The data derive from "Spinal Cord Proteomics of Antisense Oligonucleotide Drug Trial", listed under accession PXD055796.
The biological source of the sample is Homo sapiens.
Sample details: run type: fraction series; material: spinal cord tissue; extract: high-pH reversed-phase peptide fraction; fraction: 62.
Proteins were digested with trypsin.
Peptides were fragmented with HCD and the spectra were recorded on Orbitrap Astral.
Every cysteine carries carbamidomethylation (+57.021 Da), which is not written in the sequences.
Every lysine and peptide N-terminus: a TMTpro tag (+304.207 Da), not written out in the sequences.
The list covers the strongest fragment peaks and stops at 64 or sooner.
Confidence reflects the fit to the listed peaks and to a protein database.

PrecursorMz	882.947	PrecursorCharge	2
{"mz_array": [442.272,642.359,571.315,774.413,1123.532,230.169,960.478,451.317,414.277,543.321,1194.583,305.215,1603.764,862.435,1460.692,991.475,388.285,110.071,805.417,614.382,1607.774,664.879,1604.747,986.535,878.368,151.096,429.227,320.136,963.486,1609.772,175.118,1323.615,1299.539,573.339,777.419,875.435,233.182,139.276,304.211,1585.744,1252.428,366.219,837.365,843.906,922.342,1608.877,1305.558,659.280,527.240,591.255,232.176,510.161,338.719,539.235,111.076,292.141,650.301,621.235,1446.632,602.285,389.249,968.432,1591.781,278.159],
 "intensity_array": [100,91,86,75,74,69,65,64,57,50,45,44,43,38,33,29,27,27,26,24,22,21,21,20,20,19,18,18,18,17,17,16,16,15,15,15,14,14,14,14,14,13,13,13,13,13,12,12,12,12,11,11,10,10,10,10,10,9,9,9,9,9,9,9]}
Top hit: HEAYGECYK
P(correct): 0.99
Other possibilities: none found
Mods: only the fixed ones | Elemental formula: C66[13C]14H119N15[15N]4O23S | Theoretical neutral mass: 1763.8798 Da | Share of listed intensity explained: 57% | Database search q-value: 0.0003 | Source protein: Collagen alpha-2(VI) chain (COL6A2, P12110) | Position in protein: 240-248 | Observed mass: 1763.879 Da | Order not fixed by the main ion series: none
What each peak is:
  442.272 b1
  642.359 b3
  571.315 b2
  774.413 y3
  1123.532 y6
  960.478 y5
  451.317 y1
  414.277 a1
  543.321 a2
  1194.583 y7
  305.215 whole tag
  862.435 b5
  991.475 b6
  110.071 immonium H
  805.417 b4
  614.382 y2
  963.486 a6
  1323.615 y8
  777.419 a4
  510.161 internal-YGEC